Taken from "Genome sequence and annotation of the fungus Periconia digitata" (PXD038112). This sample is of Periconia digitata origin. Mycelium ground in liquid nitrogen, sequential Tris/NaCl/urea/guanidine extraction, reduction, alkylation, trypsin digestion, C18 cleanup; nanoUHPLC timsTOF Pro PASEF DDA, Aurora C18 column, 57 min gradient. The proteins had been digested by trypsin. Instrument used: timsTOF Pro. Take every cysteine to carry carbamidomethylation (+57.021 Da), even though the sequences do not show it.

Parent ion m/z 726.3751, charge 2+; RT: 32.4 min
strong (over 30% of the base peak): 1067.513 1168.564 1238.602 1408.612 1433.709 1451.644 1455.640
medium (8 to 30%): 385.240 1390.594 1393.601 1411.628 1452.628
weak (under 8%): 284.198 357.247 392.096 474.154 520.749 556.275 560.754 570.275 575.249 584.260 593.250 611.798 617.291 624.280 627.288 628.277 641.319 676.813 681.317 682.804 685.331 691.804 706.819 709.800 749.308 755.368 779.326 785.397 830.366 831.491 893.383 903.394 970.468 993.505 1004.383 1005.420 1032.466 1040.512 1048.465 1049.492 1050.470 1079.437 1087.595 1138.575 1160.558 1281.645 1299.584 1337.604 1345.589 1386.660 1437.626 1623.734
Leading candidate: GILTPNTQADFFK
Confidence in the match: very high
Mods: none | Theoretical neutral mass: 1450.7456 Da | Error: -6.9 ppm | Matched intensity: 30% | Cleavages seen: 6 of 12 | Source protein: Vesicular-fusion protein SEC18 (PDIGIT_LOCUS8589, A0A9W4UG11) | Taxon: Periconia digitata | Measured neutral mass: 1450.736 Da | Order not shown by the fragments: G1-I2, N6-T7, Q8-A9, D10-K13
Identified fragments: 284.20 (b3) | 357.25 (a4) | 385.24 (b4) | 556.28 (y4) | 641.32 (y11^2) | 755.37 (y6) | 970.47 (y8) | 993.51 (b10-H2O) | 1049.49 (y9-H2O) | 1050.47 (y9-NH3) | 1067.51 (y9) | 1168.56 (y10) | 1281.65 (y11)